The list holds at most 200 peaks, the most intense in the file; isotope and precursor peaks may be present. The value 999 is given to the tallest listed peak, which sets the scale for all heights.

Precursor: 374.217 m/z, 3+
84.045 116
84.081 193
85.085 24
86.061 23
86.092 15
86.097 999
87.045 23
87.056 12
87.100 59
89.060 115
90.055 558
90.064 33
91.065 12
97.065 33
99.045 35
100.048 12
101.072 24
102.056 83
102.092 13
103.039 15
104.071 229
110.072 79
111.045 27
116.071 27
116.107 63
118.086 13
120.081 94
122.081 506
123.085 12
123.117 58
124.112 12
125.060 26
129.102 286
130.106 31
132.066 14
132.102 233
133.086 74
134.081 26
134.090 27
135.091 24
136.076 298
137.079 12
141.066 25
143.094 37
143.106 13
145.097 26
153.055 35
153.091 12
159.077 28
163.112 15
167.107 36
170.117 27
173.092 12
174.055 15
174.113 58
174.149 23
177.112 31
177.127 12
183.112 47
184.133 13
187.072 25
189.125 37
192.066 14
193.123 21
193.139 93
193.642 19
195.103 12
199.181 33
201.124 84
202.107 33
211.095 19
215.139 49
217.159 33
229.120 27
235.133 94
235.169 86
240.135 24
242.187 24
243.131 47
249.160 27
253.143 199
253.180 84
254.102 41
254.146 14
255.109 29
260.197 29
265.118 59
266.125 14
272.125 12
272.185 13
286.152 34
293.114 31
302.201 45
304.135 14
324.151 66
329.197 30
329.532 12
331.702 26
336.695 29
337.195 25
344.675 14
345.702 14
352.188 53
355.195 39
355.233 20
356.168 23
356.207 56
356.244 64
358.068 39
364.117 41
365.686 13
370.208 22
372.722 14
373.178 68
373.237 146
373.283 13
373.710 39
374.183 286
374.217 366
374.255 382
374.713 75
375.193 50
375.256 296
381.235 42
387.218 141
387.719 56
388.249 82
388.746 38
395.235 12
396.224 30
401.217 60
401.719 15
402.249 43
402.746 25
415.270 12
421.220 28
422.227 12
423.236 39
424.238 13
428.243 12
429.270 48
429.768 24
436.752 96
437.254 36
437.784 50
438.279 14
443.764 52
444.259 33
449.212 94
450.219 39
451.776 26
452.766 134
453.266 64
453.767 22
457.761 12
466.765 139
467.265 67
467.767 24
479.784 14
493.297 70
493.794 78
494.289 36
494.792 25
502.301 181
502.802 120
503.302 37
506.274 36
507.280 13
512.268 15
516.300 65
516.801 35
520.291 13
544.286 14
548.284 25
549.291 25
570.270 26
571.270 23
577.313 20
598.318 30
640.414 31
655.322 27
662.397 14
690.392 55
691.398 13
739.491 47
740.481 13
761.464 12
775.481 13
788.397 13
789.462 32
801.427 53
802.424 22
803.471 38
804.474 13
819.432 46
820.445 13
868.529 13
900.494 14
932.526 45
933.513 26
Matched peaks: imm(E-H2O) = 84.045, imm(K-NH3) = 84.081, imm(K-NH3) isotope = 85.085, imm(L/I) = 86.097, imm(L/I) isotope = 87.100, y1 = 90.055, imm(E) = 102.056, imm(Y) = 136.076, imm(Y) isotope = 137.079, y2 = 189.125, a2 = 265.118, b2 = 293.114, b5-H2O++ = 336.695, b5-H2O++ isotope = 337.195, b5++ = 345.702, precursor+++ = 374.217, b6++ = 402.249, a3 = 421.220, a3 isotope = 422.227, b3 = 449.212, b3 isotope = 450.219, b7-H2O++ = 457.761, b7++ = 466.765, b7++ isotope = 467.265, b7++ 2nd isotope = 467.767, b8++ = 516.300, b8++ isotope = 516.801, b4 = 577.313, a5 = 662.397, b5 = 690.392, b5 isotope = 691.398, a6 = 775.481, b6 = 803.471, b6 isotope = 804.474, b7 = 932.526
Match: YERKLIEVA (very strong)
Modified residues: none | Molecular formula: C51H85N13O15 | Theoretical neutral mass: 1119.6288 Da | Intensity explained: 31% | Bonds covered: 7 of 8 | Protein: Sorting nexin-29 (SNX29, Q8TEQ0) | Position in protein: 588-596 | Measured neutral mass: 1119.629 Da | Order not fixed by the main ion series: Y1-E2

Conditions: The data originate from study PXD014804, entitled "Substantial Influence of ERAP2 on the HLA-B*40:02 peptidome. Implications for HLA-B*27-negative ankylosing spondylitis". Biological source: Homo sapiens. Recorded for this sample: strain: HMy2.C1R transfected with HLA-B*40:02; material: B lymphoblastoid cells; extract: HLA class I-bound peptides (W6/32 immunoaffinity, acid elution). No protease step here; the peptides were measured undigested. The instrument was Q Exactive, and the fragmentation method was HCD.